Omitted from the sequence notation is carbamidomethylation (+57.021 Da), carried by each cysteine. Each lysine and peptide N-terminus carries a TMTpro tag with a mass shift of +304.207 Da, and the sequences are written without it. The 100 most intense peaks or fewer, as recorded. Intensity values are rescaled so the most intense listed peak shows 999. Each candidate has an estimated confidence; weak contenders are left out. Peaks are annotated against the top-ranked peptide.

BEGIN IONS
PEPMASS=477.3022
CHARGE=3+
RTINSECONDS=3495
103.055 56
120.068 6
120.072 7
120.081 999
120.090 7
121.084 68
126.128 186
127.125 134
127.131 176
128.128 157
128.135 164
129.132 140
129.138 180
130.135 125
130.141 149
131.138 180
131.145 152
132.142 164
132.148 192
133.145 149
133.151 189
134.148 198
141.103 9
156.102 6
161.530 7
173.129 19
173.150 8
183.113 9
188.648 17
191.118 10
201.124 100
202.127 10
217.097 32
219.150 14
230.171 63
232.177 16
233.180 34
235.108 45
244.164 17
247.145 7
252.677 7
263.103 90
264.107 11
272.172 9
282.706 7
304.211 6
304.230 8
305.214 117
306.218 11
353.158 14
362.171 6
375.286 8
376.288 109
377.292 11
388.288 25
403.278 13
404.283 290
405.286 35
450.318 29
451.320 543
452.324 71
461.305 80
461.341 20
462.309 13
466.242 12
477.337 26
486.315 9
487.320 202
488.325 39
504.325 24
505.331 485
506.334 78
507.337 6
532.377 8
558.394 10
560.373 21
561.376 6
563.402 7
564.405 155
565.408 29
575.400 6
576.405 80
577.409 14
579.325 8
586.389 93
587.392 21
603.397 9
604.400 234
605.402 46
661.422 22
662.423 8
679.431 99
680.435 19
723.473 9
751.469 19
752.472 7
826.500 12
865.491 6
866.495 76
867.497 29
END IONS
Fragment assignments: 451.32 = y1, 564.41 = y2, 282.71 = y2 2+, 679.43 = y3, 826.50 = y4, 404.28 = b1, 505.33 = b2, 604.40 = b3, 751.47 = b4, 866.50 = b5, 661.42 = y3-H2O, 487.32 = b2-H2O, 586.39 = b3-H2O, 376.29 = a1, 576.41 = a3, 723.47 = a4, 173.13 = internal-TV-CO, 183.11 = internal-TV-H2O, 201.12 = internal-TV, 219.15 = internal-VF-CO, 235.11 = internal-FD-CO, 247.15 = internal-VF, 263.10 = internal-FD, 362.17 = internal-VFD, 120.08 = immonium F, 305.21 = cleaved tag, 126.13 = tag reporter, 127.13 = tag reporter, 127.13 = tag reporter, 128.13 = tag reporter, 128.14 = tag reporter, 129.13 = tag reporter, 129.14 = tag reporter, 130.14 = tag reporter, 130.14 = tag reporter, 131.14 = tag reporter, 131.15 = tag reporter, 132.14 = tag reporter, 132.15 = tag reporter, 133.15 = tag reporter, 133.15 = tag reporter, 134.15 = tag reporter, 121.08 = immonium F isotope, 202.13 = internal-TV isotope, 264.11 = internal-FD isotope, 306.22 = cleaved tag isotope, 377.29 = a1 isotope, 405.29 = b1 isotope, 452.32 = y1 isotope, 488.33 = b2-H2O isotope, 506.33 = b2 isotope, 507.34 = b2 2nd isotope, 565.41 = y2 isotope, 577.41 = a3 isotope, 587.39 = b3-H2O isotope, 605.40 = b3 isotope, 662.42 = y3-H2O isotope, 680.44 = y3 isotope, 752.47 = b4 isotope, 867.50 = b5 isotope
Best match: VTVFDLK
ID confidence: very high
Mods: only the fixed ones
Molecular formula: C55[13C]14H114N10[15N]4O17
Precursor error: +0.7 ppm
Share of listed intensity explained: 91%
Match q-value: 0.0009
Protein match: Periodic tryptophan protein 2 homolog (PWP2, Q15269)
Position in protein: 37-43
Taxon: Homo sapiens
Residues whose order the peaks leave open: none

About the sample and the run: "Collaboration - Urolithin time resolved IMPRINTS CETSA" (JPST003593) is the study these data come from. The biological source of the sample is Homo sapiens. Time-resolved IMPRINTS-CETSA was used to profile changes in protein thermal stability and abundance in HEK293 cells treated with urolithin. Cells from three biological replicates treated with DMSO or urolithin for 30 min, 2 h, 6 h and 12 h were heated and multiplexed with TMT16 labels, and each multiplex was fractionated before LC-MS. HEK293 cells treated, heat-challenged (IMPRINTS-CETSA), soluble proteins digested, TMT16-labelled, pooled and fractionated offline; fractions analysed by LC-MS/MS on a Q Exactive. Sample details: strain: HEK293; material: cells; fraction: 18. The sample was digested using trypsin. Mass spectrometer Q Exactive, fragmentation HCD.